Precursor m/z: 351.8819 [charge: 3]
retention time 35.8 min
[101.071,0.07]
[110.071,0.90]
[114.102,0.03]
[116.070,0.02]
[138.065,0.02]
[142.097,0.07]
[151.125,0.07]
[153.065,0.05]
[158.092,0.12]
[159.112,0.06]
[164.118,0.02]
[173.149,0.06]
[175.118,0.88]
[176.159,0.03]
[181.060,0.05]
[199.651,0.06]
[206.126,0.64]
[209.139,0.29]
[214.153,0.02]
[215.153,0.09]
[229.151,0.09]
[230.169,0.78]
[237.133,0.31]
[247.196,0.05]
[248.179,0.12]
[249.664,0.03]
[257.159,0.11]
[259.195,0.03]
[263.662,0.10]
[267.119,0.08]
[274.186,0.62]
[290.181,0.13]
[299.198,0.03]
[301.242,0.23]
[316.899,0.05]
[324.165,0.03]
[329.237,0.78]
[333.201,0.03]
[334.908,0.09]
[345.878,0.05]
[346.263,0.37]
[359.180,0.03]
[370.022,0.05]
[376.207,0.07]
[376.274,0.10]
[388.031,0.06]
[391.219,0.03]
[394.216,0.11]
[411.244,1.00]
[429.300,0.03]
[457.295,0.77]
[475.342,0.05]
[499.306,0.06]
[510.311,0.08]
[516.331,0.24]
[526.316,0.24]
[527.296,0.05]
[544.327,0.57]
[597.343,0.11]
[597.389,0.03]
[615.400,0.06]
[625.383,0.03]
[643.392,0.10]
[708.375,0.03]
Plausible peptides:
* [TMT6plex]-VQSVHVR	99%
PTMs: a TMT 6/10/11-plex tag on the N-terminus
Monoisotopic mass: 1052.6294 Da
Backbone bonds with an ion: 6 of 6
Source protein: Serine/threonine-protein kinase VRK2 (Vrk2, Q8BN21)
Identified fragments: 101.071: Q immonium; 110.071: H immonium; 158.092: y1-NH3; 175.118: y1; 206.126: y3^2; 209.139: internal VH-CO; 230.169: intact tag; 237.133: internal VH; 257.159: y2-NH3; 274.186: y2; 301.242: a1; 324.165: internal SVH; 329.237: b1; 345.878: prec-H2O^3; 394.216: y3-NH3; 411.244: y3; 429.300: a2; 457.295: b2; 510.311: y4; 516.331: a3; 526.316: b3-H2O; 527.296: b3-NH3; 544.327: b3; 597.343: y5; 615.400: a4; 625.383: b4-H2O; 643.392: b4; 708.375: y6-NH3

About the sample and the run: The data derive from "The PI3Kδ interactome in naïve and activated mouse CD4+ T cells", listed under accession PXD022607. Species: Mus musculus. Sample details: material: CD4+ T cell blasts; extract: streptavidin affinity purification; mixed: p110δ-AviTag vs control pull-down, unstimulated vs TCR-stimulated. The protease here was trypsin. The spectra come from Q Exactive Plus, and fragmentation was by HCD.